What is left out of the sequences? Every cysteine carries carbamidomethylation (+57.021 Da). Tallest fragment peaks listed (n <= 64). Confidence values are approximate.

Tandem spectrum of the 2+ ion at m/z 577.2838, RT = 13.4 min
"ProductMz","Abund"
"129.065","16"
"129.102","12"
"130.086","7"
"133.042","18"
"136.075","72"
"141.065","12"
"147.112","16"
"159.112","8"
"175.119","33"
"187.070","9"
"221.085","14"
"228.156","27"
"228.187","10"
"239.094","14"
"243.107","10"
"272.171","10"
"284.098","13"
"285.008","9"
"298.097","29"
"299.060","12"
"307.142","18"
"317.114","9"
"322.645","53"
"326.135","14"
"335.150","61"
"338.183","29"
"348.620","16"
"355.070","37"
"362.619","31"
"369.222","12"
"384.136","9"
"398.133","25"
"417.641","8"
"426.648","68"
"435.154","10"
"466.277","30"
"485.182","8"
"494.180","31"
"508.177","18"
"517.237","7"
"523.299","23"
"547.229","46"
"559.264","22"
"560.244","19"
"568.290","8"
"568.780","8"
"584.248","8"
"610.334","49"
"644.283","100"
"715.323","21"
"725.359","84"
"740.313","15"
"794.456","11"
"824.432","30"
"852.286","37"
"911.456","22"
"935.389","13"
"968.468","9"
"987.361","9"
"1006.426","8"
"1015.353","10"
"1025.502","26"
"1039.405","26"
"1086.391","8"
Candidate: GAGGSVDSGPPPR (prob. 0.99)
Modifications: none | Formula: C47H76N16O18 | Mass error: +0.6 ppm | Protein's organism: Equus caballus
Labelled peaks: 725.359 -> y7 | 610.334 -> y6 | 175.119 -> y1 | 824.432 -> y8 | 466.277 -> y4 | 1025.502 -> y11 | 523.299 -> y5 | 911.456 -> y9 | 129.065 -> b2 | 369.222 -> y3 | 243.107 -> b4 | 272.171 -> y2 | 968.468 -> y10 | 568.780 -> p-NH3^2+
Likely also present: HCHCEAGYAPPDCR (3+), giving 298.097 -> b2 | 335.150 -> y2 | 435.154 -> b3 | 547.229 -> y4 | 644.283 -> y5 | 715.323 -> y6 | 852.286 -> b7 | 1015.353 -> b8 | 1086.391 -> b9

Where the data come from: The material is from Equus caballus. Paired proteomic comparison of seminal plasma and spermatozoa fractions obtained from the same ejaculates of adult stallions. The aim is to compare abundance-based functional specialization between the two semen compartments. Sample conditions: material: seminal plasma. The proteins were cleaved with trypsin. For these measurements the instrument was Q Exactive HF and fragmentation was done by HCD.